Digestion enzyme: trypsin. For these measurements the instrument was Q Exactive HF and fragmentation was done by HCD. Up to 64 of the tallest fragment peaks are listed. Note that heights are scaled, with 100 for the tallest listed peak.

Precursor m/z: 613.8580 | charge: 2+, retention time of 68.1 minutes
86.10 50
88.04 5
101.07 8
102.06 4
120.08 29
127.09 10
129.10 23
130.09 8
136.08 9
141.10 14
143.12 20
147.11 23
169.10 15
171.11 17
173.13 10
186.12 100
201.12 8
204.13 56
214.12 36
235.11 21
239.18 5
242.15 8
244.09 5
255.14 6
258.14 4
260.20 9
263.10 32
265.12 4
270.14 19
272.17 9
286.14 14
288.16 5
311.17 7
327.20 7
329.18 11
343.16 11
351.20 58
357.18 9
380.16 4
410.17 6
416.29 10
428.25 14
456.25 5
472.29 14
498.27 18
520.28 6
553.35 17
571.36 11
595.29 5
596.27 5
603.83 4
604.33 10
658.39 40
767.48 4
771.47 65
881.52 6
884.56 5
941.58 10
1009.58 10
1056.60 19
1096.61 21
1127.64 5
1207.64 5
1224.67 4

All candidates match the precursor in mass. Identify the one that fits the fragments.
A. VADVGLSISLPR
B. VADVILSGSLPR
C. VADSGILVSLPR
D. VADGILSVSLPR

Option: D; peptide: VADGILSVSLPR.

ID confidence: confident
Fragment assignments: 86.10 imm L/I, 88.04 imm D, 143.12 a2, 171.11 b2, 244.09 internal ADG, 255.14 y2-NH3, 258.14 a3, 272.17 y2, 286.14 b3, 343.16 b4, 357.18 internal ADGI, 428.25 a5, 456.25 b5, 472.29 y4, 553.35 y5-H2O, 571.36 y5, 658.39 y6, 771.47 y7, 884.56 y8, 941.58 y9, 1056.60 y10, 1127.64 y11